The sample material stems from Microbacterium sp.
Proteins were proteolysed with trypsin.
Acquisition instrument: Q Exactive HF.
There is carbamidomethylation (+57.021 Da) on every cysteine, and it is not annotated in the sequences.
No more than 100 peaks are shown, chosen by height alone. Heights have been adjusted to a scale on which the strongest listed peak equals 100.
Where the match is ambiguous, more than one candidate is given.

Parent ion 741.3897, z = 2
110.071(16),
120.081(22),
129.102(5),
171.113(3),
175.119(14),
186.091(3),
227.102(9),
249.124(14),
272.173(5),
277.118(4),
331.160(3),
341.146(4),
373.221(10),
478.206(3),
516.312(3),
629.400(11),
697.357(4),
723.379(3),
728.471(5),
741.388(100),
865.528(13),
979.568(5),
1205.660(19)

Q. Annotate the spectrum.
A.
ion	m/z
y1 +R	175.12
y4 +EIV	516.31
y5 +L	629.40
y6 +V	728.47
y7 +H	865.53
y8 +N	979.57
y10 +PE	1205.66
b2 +FE	277.12
a2	249.12
parent(2+)	741.39
internal-EP	227.10
internal-PEN	341.15
internal-PENH	478.21
imm H	110.07
imm F	120.08

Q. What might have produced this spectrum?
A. FEPENHVLEIVR
P(correct): 0.99

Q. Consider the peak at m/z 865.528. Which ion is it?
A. The signal at m/z 865.528 corresponds to y7, namely the last 7 residues (HVLEIVR), charge 1+.

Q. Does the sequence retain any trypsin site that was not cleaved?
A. Missed cleavages: none.

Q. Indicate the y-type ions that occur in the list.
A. y1, y4, y5, y6, y7, y8 and y10.